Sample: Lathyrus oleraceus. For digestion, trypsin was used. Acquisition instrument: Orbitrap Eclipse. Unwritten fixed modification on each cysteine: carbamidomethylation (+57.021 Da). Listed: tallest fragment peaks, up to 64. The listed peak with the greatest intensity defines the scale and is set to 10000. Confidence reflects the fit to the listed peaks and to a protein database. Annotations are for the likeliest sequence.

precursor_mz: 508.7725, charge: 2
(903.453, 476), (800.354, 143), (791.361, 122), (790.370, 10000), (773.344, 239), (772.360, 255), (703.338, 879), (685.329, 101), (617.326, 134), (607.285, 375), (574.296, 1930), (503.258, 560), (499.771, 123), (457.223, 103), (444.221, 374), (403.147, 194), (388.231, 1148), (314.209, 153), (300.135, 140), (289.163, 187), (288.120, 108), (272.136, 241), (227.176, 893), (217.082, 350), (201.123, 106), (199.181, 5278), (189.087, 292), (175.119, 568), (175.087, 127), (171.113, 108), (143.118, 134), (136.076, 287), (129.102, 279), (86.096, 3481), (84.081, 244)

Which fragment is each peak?
* 790.370 = y7
* 199.181 = a2
* 86.096 = L/I immonium
* 574.296 = y5
* 388.231 = y3
* 227.176 = b2
* 703.338 = y6
* 175.119 = y1
* 503.258 = y4
* 903.453 = y8
* 217.082 = internal SE
* 189.087 = internal SE-CO
* 772.360 = y7-H2O
* 272.136 = y2-NH3
* 773.344 = y7-NH3
* 403.147 = internal SEAD
* 289.163 = y2
* 314.209 = b3
* 499.771 = p-H2O^2
* 288.120 = internal SEA
* 201.123 = internal IS
* 685.329 = y6-H2O

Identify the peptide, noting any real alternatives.
LISEADVNR 99%